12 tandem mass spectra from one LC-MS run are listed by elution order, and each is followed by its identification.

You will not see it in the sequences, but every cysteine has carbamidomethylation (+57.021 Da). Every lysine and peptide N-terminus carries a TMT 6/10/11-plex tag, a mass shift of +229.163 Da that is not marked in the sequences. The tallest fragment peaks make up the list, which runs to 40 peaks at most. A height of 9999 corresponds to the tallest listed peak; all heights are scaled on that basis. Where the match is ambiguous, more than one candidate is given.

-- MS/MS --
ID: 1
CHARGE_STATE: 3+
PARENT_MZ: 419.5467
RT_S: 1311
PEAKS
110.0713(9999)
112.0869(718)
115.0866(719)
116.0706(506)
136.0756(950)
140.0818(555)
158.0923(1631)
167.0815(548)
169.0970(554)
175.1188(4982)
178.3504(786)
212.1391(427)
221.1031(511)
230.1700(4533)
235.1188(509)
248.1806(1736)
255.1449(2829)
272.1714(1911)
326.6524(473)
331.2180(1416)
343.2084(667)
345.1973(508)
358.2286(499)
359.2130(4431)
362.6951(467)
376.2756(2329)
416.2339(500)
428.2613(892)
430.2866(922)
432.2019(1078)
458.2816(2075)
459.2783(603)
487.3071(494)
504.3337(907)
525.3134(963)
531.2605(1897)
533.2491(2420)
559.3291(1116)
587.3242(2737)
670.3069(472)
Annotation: y1 at 175.12 | y2 at 272.17 | y3 at 432.20 | y4 at 533.25 | y5 at 670.31 | b1 at 359.21 | b2 at 458.28 | b3 at 587.32 | b4(2+) at 362.70 | y1-NH3 at 158.09 | y2-NH3 at 255.14 | y5-H2O(2+) at 326.65 | a1 at 331.22 | a2 at 430.29 | a3 at 559.33 | immonium H at 110.07 | immonium R-NH3 at 112.09 | whole tag at 230.17
Peptide: EVEHTCPR
P(correct): 99%

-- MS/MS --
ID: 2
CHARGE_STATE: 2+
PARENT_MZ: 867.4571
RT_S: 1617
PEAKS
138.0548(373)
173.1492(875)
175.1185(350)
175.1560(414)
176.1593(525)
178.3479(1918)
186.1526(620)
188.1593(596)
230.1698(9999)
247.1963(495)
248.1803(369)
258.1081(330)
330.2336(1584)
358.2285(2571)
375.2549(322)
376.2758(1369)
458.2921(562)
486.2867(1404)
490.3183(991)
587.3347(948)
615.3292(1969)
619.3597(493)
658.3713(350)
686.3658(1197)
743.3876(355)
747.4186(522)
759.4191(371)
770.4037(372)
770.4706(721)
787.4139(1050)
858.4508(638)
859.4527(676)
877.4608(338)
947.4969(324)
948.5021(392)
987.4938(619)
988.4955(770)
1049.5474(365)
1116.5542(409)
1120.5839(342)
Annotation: y1 at 376.28 | y2 at 490.32 | y3 at 619.36 | y4 at 747.42 | y6 at 947.50 | b1 at 358.23 | b2 at 486.29 | b3 at 615.33 | b4 at 686.37 | b5 at 787.41 | b6 at 858.45 | b7 at 987.49 | a1 at 330.23 | a2 at 458.29 | a3 at 587.33 | a4 at 658.37 | a5 at 759.42 | int(QE) at 258.11 | whole tag at 230.17 | b6 M+1 at 859.45 | b7 M+1 at 988.50
Peptide: QQEATAEQENK
P(correct): 99%

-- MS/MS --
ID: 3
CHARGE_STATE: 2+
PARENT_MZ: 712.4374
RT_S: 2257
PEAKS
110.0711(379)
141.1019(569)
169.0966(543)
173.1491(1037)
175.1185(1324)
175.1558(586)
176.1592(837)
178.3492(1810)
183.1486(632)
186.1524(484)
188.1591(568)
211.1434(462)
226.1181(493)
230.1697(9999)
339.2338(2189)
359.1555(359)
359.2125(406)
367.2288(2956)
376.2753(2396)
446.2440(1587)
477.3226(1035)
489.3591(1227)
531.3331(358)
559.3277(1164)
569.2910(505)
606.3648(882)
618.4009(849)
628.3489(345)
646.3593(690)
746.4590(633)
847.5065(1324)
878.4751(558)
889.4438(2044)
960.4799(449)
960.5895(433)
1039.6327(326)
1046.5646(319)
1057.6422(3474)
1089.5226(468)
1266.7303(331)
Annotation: y1 at 376.28 | y2 at 489.36 | y3 at 618.40 | y4 at 746.46 | y5 at 847.51 | y6 at 960.59 | y7 at 1057.64 | b1 at 367.23 | y7-H2O at 1039.63 | a1 at 339.23 | int(TQE) at 359.16 | int(PLTQE) at 569.29 | immonium H at 110.07 | whole tag at 230.17
Peptide: HPLTQELK
P(correct): 99%

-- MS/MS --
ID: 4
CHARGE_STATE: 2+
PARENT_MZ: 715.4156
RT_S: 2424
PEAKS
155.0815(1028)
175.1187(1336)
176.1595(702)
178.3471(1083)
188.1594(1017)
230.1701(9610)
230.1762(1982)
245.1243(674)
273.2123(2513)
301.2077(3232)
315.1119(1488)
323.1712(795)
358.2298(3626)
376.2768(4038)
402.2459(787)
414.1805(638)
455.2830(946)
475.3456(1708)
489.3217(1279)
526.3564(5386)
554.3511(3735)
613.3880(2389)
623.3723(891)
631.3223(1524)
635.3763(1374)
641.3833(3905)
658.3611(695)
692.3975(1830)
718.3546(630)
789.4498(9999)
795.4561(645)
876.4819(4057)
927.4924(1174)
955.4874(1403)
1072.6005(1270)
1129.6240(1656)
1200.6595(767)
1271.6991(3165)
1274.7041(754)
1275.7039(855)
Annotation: y1 at 376.28 | y2 at 475.35 | y3 at 635.38 | y4 at 692.40 | y5 at 789.45 | y6 at 876.48 | y8 at 1072.60 | y9 at 1129.62 | b1 at 301.21 | b2 at 358.23 | b3 at 455.28 | b4 at 554.35 | b5 at 641.38 | b7 at 795.46 | b8 at 955.49 | b5-H2O at 623.37 | a1 at 273.21 | a4 at 526.36 | a5 at 613.39 | a8 at 927.49 | int(GP) at 155.08 | int(PGC) at 315.11 | int(PGCV) at 414.18 | whole tag at 230.17
Peptide: AGPVSPGCVK
P(correct): 99%

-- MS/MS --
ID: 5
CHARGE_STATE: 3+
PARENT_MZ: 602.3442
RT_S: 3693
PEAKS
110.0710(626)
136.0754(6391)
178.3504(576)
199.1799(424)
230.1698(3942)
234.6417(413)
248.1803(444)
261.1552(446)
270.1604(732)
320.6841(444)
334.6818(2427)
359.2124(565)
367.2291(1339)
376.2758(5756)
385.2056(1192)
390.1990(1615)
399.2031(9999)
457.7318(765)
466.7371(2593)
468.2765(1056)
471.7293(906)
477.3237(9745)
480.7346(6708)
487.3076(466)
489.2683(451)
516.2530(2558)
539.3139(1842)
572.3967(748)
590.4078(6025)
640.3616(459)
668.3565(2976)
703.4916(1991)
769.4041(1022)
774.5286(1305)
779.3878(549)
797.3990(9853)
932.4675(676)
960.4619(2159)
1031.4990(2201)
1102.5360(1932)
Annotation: y1 at 376.28 | y2 at 477.32 | y3 at 590.41 | y4 at 703.49 | y5 at 774.53 | b1 at 367.23 | b2 at 468.28 | b2(2+) at 234.64 | b3 at 539.31 | b3(2+) at 270.16 | b4 at 668.36 | b4(2+) at 334.68 | b5 at 797.40 | b5(2+) at 399.20 | b6 at 960.46 | b6(2+) at 480.73 | b7 at 1031.50 | b7(2+) at 516.25 | b8 at 1102.54 | y3-H2O at 572.40 | b3-H2O(2+) at 261.16 | b5-H2O at 779.39 | b5-H2O(2+) at 390.20 | b6-H2O(2+) at 471.73 | a4 at 640.36 | a5 at 769.40 | a6 at 932.47 | immonium H at 110.07 | immonium Y at 136.08 | whole tag at 230.17
Peptide: HTAEEYAALLTK
P(correct): 99%

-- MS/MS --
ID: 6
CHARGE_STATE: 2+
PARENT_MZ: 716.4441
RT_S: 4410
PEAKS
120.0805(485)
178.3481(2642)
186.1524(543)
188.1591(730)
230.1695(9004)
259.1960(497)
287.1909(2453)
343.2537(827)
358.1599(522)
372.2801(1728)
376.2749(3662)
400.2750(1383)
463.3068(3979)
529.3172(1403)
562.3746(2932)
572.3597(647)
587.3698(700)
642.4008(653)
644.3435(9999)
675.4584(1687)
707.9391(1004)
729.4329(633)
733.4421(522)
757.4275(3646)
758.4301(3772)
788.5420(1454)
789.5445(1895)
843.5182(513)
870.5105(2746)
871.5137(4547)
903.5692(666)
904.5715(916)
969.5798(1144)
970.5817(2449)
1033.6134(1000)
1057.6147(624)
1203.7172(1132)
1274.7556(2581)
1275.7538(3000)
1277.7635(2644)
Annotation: y1 at 376.27 | y2 at 463.31 | y3 at 562.37 | y4 at 675.46 | y5 at 788.54 | y6 at 903.57 | b1 at 287.19 | b2 at 400.28 | b3 at 529.32 | b4 at 644.34 | b5 at 757.43 | b6 at 870.51 | b7 at 969.58 | a1 at 259.20 | a2 at 372.28 | a5 at 729.43 | int(IED) at 358.16 | whole tag at 230.17
Peptide: GIEDIIVSK
P(correct): 99%

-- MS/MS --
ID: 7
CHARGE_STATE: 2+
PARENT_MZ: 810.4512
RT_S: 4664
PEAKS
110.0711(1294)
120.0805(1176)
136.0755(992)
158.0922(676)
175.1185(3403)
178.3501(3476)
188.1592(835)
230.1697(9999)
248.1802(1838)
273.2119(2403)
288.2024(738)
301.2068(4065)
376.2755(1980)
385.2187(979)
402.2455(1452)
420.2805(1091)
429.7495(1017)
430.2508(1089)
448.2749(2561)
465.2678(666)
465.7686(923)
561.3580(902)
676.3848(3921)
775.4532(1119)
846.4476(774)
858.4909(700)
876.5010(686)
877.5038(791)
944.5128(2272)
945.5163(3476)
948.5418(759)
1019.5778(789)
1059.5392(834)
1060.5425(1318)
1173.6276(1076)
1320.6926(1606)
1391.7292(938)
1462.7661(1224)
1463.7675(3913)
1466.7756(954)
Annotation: y1 at 175.12 | y2 at 288.20 | y3 at 402.25 | y9 at 944.51 | y10 at 1059.54 | b1 at 301.21 | b2 at 448.27 | b3 at 561.36 | b4 at 676.38 | b5 at 775.45 | b6 at 876.50 | y1-NH3 at 158.09 | y3-NH3 at 385.22 | b6-H2O at 858.49 | a1 at 273.21 | a2 at 420.28 | immonium F at 120.08 | whole tag at 230.17
Peptide: AFIDVTAAAENIR
P(correct): 99%

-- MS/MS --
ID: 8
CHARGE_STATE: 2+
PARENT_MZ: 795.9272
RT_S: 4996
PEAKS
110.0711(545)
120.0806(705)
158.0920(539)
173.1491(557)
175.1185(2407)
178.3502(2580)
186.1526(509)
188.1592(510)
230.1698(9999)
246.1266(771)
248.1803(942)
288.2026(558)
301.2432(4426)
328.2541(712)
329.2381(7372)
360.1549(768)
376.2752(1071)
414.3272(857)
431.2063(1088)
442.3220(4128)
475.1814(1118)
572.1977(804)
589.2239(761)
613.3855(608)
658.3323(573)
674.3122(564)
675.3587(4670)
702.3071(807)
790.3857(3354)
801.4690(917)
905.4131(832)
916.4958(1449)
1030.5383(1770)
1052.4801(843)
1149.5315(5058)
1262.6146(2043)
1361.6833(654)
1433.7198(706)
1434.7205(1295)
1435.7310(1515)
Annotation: y1 at 175.12 | y2 at 288.20 | y5 at 675.36 | y6 at 790.39 | y7 at 905.41 | y8 at 1052.48 | y9 at 1149.53 | y10 at 1262.61 | b1 at 329.24 | b2 at 442.32 | b5 at 801.47 | b6 at 916.50 | b7 at 1030.54 | y1-NH3 at 158.09 | y3-NH3 at 431.21 | y5-NH3 at 658.33 | a1 at 301.24 | a2 at 414.33 | int(PFD) at 360.15 | int(PFDD) at 475.18 | int(PFDDN) at 589.22 | int(PFDDNI) at 702.31 | immonium F at 120.08 | whole tag at 230.17
Peptide: VLPFDDNICLR
P(correct): 99%

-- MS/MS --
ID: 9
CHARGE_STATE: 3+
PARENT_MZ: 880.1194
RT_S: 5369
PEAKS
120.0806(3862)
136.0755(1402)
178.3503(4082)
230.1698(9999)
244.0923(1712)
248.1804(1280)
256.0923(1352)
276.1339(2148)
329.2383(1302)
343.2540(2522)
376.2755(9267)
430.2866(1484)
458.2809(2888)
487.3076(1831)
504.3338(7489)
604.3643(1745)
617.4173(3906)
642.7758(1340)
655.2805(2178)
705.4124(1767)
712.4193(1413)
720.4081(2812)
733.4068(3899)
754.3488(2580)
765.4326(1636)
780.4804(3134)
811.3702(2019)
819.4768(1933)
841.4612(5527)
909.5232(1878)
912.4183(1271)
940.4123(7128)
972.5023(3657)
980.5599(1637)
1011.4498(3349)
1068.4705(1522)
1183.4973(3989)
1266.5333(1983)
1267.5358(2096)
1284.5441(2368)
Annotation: y1 at 376.28 | y4 at 720.41 | y5 at 819.48 | b1 at 343.25 | b2 at 430.29 | b6 at 712.42 | b7 at 841.46 | b8 at 972.50 | y2-H2O at 487.31 | immonium F at 120.08 | whole tag at 230.17
Peptide: LSPGGAEMFQVQDMVVSQEK
P(correct): 85%

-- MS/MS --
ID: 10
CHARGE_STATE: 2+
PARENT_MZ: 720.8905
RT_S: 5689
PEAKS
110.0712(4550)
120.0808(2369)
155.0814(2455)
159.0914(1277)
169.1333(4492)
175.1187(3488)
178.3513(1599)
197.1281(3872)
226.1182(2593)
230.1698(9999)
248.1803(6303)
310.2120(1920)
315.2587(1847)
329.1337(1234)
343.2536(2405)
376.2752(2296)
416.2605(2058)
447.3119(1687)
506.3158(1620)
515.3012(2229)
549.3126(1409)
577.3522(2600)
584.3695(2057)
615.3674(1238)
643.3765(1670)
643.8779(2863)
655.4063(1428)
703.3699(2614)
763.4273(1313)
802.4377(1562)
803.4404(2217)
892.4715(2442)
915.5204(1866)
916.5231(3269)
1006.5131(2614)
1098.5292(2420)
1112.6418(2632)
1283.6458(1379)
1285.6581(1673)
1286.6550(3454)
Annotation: y1 at 175.12 | y4 at 549.31 | y8 at 1098.53 | b1 at 343.25 | b2 at 506.32 | b3 at 577.35 | b4 at 763.43 | b5 at 892.47 | b6 at 1006.51 | a1 at 315.26 | immonium F at 120.08 | immonium W at 159.09 | whole tag at 230.17
Peptide: LYAWENIFR
P(correct): 99%

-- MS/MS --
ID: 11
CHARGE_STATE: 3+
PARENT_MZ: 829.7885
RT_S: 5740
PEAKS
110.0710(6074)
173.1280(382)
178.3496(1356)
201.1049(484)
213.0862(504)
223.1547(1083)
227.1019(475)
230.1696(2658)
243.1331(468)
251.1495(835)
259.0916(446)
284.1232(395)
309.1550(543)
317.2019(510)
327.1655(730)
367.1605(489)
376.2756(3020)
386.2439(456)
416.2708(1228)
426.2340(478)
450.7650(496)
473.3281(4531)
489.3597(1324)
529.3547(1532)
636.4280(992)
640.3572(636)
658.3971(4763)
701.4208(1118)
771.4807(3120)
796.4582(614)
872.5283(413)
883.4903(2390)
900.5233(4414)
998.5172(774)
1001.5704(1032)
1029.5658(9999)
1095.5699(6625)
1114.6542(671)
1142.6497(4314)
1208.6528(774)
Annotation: y1 at 376.28 | y2 at 489.36 | y3 at 636.43 | y4 at 796.46 | y5 at 883.49 | y6 at 998.52 | y7 at 1095.57 | y8 at 1208.65 | b1 at 317.20 | b2 at 416.27 | b3 at 529.35 | b4 at 658.40 | b5 at 771.48 | b6 at 900.52 | b7 at 1029.57 | b8 at 1142.65 | b9(2+) at 640.36 | a6 at 872.53 | a7 at 1001.57 | a8 at 1114.65 | int(PD) at 213.09 | int(LH-CO) at 223.15 | int(IE) at 243.13 | int(LH) at 251.15 | int(EE) at 259.09 | immonium H at 110.07 | whole tag at 230.17
Peptide: SVIELEELHLPDSCFLK
P(correct): 99%

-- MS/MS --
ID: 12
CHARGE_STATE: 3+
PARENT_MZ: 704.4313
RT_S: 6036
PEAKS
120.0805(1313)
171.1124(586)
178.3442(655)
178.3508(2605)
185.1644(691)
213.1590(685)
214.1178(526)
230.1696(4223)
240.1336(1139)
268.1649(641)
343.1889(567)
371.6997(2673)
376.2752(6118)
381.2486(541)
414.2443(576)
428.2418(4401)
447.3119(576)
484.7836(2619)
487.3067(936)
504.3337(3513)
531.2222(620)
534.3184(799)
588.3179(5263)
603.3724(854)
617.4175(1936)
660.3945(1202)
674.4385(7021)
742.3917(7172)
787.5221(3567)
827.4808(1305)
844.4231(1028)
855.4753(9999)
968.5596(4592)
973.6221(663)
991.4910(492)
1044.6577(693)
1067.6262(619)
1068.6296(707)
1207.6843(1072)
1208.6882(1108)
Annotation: y1 at 376.28 | y2 at 504.33 | y3 at 617.42 | y4 at 674.44 | y5 at 787.52 | y7 at 973.62 | y8 at 1044.66 | b3 at 588.32 | b5 at 742.39 | b6 at 855.48 | b7 at 968.56 | b8 at 1067.63 | b10-H2O at 1207.68 | a6 at 827.48 | int(GL) at 171.11 | int(LV-CO) at 185.16 | int(LV) at 213.16 | int(PGL) at 268.16 | int(PGLL) at 381.25 | whole tag at 230.17 | b8 M+1 at 1068.63 | b10-H2O M+1 at 1208.69
Peptide: ETQPGLLVASVLGLQK
P(correct): 99%

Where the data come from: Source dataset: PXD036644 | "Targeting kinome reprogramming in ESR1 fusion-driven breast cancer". Species listed for the study: Homo sapiens and Mus musculus. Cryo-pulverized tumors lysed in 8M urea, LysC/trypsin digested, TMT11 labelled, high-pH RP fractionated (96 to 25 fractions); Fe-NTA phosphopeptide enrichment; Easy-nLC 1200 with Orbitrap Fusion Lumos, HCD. Sample details: material: patient-derived xenograft tumor; clinical group: ER-positive breast cancer; fraction: 05. Proteins were proteolysed with trypsin. For these spectra the fragmentation method was HCD.